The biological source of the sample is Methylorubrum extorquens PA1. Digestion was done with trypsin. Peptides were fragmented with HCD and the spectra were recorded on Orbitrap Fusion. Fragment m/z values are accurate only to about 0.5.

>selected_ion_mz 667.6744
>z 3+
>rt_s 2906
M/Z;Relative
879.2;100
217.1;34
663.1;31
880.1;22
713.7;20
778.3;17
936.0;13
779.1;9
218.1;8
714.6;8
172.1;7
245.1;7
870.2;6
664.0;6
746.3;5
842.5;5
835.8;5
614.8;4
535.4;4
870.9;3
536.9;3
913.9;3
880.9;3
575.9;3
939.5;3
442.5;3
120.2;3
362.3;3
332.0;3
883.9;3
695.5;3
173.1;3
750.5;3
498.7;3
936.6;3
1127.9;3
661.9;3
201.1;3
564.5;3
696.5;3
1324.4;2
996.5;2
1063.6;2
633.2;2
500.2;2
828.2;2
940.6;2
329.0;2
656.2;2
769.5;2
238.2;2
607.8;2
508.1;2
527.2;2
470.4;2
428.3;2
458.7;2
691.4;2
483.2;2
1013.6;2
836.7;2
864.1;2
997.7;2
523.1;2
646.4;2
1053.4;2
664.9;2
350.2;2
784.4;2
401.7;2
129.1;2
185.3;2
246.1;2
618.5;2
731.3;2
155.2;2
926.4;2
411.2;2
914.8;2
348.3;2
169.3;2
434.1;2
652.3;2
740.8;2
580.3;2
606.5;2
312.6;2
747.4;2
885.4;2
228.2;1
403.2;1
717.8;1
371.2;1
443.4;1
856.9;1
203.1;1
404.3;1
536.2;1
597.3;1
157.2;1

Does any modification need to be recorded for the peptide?
No reportable modification.

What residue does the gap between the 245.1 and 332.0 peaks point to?
They sit 86.9 apart, and that matches serine (S) (residue mass 87.0).

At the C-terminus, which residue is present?
Arginine (R)

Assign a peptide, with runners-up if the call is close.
{"MLSDETPASLPDRQVSVR": 0.99}

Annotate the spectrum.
[(535.4, "y9^2"), (663.1, "y12^2"), (713.7, "y13^2"), (778.3, "y14^2"), (879.2, "y16^2"), (936.0, "y17^2"), (245.1, "b2"), (332.0, "b3"), (913.9, "b17^2"), (842.5, "y7-NH3"), (939.5, "y8-NH3"), (217.1, "a2"), (940.6, "y8-NH3 13C")]

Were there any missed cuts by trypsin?
1 missed, following R13.

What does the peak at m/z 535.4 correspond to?
The signal at m/z 535.4 corresponds to y9^2, namely the last 9 residues (LPDRQVSVR), charge 2+.